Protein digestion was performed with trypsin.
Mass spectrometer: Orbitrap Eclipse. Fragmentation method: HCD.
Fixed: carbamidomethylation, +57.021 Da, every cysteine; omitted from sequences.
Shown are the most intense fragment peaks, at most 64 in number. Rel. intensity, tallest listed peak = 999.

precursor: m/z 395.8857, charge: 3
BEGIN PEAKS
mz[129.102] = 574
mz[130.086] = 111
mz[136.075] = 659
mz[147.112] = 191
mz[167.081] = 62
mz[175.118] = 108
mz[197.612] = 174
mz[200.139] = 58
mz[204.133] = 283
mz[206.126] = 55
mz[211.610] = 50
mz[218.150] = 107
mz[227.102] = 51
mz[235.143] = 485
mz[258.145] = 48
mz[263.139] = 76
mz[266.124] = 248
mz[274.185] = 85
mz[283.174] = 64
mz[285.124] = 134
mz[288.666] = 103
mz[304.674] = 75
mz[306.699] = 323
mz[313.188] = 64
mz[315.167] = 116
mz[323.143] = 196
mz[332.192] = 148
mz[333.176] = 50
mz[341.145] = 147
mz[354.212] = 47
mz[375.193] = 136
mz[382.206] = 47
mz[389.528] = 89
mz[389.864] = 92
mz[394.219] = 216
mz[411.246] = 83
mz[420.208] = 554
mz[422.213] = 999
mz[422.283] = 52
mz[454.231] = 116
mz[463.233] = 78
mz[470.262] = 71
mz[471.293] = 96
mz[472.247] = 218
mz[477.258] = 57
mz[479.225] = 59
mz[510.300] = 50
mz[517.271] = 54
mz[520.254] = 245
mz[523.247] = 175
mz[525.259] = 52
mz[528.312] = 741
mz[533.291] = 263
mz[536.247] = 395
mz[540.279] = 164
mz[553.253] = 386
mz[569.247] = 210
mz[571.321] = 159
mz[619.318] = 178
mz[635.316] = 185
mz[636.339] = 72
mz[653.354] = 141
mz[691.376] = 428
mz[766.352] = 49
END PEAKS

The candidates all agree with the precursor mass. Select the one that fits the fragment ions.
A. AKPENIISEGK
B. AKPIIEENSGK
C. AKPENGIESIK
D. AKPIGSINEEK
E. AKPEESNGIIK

The peptide is AKPENIISEGK (A). Compare the matched b and y ions: 8 for A, 3 for B, 3 for C, 2 for D and 2 for E.

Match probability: 99%
Fragment matches: y1 (147.112); y2 (204.133); y3 (333.176); y4 (420.208); y5 (533.291); b2 (200.139); b5 (540.279); b6 (653.354); y1-H2O (129.102); y1-NH3 (130.086); y3-H2O (315.167); y5-H2O++ (258.145); b5-NH3 (523.247); b6-NH3 (636.339)